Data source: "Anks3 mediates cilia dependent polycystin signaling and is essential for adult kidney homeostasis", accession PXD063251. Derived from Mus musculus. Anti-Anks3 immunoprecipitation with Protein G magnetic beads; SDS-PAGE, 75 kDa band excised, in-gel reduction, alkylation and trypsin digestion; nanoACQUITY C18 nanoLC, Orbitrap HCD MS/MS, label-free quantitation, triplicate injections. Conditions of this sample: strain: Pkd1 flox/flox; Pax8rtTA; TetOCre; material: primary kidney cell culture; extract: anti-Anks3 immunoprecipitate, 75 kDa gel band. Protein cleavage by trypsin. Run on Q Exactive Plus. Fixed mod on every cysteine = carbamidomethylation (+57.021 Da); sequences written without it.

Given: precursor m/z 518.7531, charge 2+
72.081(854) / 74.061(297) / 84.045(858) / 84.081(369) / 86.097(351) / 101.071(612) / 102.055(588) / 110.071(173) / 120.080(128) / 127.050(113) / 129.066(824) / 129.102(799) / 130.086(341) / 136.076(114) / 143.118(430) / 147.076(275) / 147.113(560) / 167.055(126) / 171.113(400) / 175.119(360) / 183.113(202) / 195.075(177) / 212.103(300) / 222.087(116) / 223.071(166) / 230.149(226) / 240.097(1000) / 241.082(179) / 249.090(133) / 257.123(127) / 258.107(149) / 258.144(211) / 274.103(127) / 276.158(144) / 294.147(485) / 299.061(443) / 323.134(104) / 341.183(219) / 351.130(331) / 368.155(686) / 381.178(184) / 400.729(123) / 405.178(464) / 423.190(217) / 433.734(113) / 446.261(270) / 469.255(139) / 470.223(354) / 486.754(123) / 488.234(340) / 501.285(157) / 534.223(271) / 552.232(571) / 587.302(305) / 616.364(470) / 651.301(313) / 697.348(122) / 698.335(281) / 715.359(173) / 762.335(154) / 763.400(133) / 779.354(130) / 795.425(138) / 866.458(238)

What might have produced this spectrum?
GDTM[Oxidation]VAGLEK (99%)

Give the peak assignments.
m/z 72.08: Imm-V
m/z 74.06: Imm-T
m/z 84.05: Imm-E-H2O
m/z 84.08: Imm-K-NH3
m/z 86.10: Imm-L/I
m/z 102.06: Imm-E
m/z 129.10: y(1)-H2O
m/z 130.09: y(1)-NH3
m/z 147.11: y(1)
m/z 258.14: y(2)-H2O
m/z 274.10: b(3)
m/z 446.26: y(4)
m/z 486.75: prec-CH4SO++
m/z 616.36: y(6)
m/z 697.35: b(8)-CH4SO
m/z 763.40: y(7)

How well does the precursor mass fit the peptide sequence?
Theoretical m/z 518.7526; mass error +1.0 ppm.